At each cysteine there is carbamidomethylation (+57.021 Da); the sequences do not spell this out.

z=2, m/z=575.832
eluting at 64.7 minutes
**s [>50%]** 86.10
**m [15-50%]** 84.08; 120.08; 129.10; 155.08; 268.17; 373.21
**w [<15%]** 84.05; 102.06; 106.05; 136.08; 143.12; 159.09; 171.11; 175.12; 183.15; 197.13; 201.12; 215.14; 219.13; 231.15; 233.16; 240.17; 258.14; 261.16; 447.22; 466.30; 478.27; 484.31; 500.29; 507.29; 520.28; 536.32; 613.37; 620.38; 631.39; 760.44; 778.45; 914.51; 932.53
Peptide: ELKIFFPGLS (0.99)
Modified residues: none | Formula: C57H87N11O14 | Theoretical neutral mass: 1149.6434 Da | Intensity explained: 78% | Bonds covered: 5 of 9 | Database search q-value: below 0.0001 | Protein match: Nucleoside diphosphate kinase (ndk, A0ABY6I815) | Position in protein: 128-137 | Organism: Streptomyces peucetius | Order not fixed by the main ion series: E1-I4, P7-G8
Identified fragments: {"84.05": "imm. E-H2O", "84.08": "imm. K-NH3", "86.10": "imm. L/I", "102.06": "a1+", "106.05": "y1+", "120.08": "imm. F", "143.12": "internal GL-CO", "155.08": "internal PG", "171.11": "internal GL", "201.12": "y2-H2O+", "215.14": "a2+", "219.13": "y2+", "233.16": "internal IF-CO", "258.14": "y3-H2O+", "261.16": "internal IF", "268.17": "internal PGL", "373.21": "y4+", "466.30": "b4-H2O+", "484.31": "b4+", "520.28": "y5+", "536.32": "internal KIFF", "613.37": "b5-H2O+", "631.39": "b5+", "760.44": "b6-H2O+", "778.45": "b6+", "914.51": "b8-H2O+", "932.53": "b8+"}

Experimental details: The specimen is from Streptomyces peucetius subsp. caesius. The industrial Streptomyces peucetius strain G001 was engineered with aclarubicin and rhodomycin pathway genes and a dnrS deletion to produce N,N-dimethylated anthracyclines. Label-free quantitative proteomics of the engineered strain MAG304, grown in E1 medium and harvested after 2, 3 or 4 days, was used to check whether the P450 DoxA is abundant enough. The proteins underwent trypsin digestion. Instrument and fragmentation method: Q Exactive HF, HCD.